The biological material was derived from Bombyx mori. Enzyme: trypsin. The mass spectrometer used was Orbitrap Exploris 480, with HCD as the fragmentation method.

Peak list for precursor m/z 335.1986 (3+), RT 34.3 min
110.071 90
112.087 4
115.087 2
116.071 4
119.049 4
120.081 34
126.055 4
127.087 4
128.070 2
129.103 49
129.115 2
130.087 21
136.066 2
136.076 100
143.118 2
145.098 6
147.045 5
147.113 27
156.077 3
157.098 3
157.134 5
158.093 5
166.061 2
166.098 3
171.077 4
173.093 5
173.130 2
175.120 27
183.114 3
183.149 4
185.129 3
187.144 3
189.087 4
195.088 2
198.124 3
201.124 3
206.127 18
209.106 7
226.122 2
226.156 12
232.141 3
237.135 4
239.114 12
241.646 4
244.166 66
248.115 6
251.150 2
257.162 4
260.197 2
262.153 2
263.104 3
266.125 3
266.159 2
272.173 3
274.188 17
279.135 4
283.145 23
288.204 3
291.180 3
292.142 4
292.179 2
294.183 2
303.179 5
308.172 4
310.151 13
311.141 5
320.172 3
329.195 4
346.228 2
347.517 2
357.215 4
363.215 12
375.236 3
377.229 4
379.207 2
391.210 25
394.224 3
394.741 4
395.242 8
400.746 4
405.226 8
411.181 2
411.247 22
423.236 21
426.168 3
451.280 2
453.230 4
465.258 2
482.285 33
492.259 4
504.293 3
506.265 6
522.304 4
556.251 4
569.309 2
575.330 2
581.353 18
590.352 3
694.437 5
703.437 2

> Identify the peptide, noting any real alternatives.
HTAIVAHVR
Reliability: 99%

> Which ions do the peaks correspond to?
175.12 → y1
274.19 → y2
411.25 → y3
206.13 → y3(2+)
482.29 → y4
241.65 → y4(2+)
581.35 → y5
291.18 → y5(2+)
694.44 → y6
239.11 → b2
310.15 → b3
423.24 → b4
522.30 → b5
158.09 → y1-NH3
257.16 → y2-NH3
394.22 → y3-NH3
465.26 → y4-NH3
292.14 → b3-H2O
405.23 → b4-H2O
504.29 → b5-H2O
575.33 → b6-H2O
395.24 → a4
329.20 → parent-H2O(3+)
308.17 → VAH internal
110.07 → imm(H)
112.09 → imm(R-NH3)
129.12 → imm(R)